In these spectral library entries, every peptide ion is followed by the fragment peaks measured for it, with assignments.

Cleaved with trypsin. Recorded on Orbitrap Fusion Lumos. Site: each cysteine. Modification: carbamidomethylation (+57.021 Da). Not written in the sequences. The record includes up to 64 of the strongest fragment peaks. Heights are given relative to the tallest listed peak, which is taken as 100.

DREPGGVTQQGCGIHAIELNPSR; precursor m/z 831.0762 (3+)
101.070 3 (imm Q), 106.446 3, 110.071 37 (imm H), 115.791 3, 132.064 4, 133.042 6 (imm C(cam)),
138.339 3, 140.476 3, 175.119 18 (y_1), 178.707 5, 209.103 13 (internal HA), 212.101 4 (internal NP),
230.114 5 (internal TQ), 255.108 12 (b_2-NH3), 269.658 5, 283.176 5, 342.178 12 (y_3-NH3), 359.203 16 (y_3),
373.185 6 (a_3), 384.153 5 (b_3-NH3), 401.178 12 (b_3), 473.246 18 (y_4), 514.369 8, 586.332 25 (y_5),
661.366 5, 683.352 9, 711.338 20 (b_7), 715.373 43 (y_6), 722.567 5, 774.858 8,
793.397 11, 796.858 24 (b_15(2+)), 812.391 18 (b_8), 826.068 12, 828.454 53 (y_7), 889.429 9,
899.492 83 (y_8), 912.454 12 (a_9), 940.456 13 (b_9), 941.444 9, 953.451 6 (b_18(2+)), 997.998 5,
1036.554 100 (y_9), 1046.524 10, 1068.511 9 (b_10), 1069.501 5, 1097.529 5 (a_11), 1125.529 8 (b_11),
1206.649 6 (y_11), 1342.561 12 (b_13), 1344.569 9, 1423.695 7 (y_13), 1427.666 21 (a_14), 1455.662 19 (b_14),
2473.187 25
How sure: 99%